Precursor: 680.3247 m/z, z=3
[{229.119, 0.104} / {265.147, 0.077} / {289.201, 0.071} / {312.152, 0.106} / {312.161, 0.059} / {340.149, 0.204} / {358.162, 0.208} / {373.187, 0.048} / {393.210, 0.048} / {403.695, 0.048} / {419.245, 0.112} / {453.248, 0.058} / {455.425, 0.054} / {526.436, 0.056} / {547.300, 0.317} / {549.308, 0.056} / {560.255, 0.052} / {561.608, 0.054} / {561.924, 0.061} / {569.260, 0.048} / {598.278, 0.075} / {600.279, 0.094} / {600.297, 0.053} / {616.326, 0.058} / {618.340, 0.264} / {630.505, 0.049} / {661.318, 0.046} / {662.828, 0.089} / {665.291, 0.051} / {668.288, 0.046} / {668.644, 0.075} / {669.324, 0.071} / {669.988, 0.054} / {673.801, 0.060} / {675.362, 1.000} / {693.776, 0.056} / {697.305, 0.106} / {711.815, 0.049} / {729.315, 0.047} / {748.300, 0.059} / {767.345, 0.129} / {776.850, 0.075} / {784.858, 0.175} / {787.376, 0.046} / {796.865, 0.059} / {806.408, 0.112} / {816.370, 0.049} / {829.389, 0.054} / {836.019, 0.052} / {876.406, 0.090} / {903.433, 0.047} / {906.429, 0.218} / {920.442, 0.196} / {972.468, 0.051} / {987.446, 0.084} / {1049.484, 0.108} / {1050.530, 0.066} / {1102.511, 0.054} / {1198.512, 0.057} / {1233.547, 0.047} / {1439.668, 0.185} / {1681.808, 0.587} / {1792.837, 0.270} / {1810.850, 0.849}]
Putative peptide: EVELEDKFENMGAQMLR
Estimated probability: 0.99
Mods: none; Molecular formula: C86H139N23O30S2; Precursor error: +1.1 ppm; Cleavages seen: 12 of 16; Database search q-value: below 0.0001; Observed mass: 2037.952 Da; Order taken from the database: E1-V2, K7-F8, M15-R17
Fragment matches: 229.119 b2, 340.149 b3-H2O, 358.162 b3, 419.245 y3, 547.300 y4, 560.255 b9^2, 600.279 b5, 618.340 y5, 662.828 y11^2, 673.801 b11-H2O^2, 675.362 y6, 697.305 b6-H2O, 711.815 y12-NH3^2, 784.858 y13^2, 806.408 y7, 903.433 y8-NH3, 920.442 y8, 972.468 b8-H2O, 1049.484 y9, 1102.511 b9-NH3, 1233.547 b10, 1439.668 y12, 1681.808 y14, 1792.837 y15-H2O, 1810.850 y15

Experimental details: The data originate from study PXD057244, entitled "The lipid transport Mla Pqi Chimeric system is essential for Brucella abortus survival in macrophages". The sample material stems from Brucella abortus. Sample details: material: cell lysate; extract: Strep-tag affinity pull-down of MpcA (MagStrep XT beads). The protease used was trypsin. What were the spectra measured on? timsTOF Pro.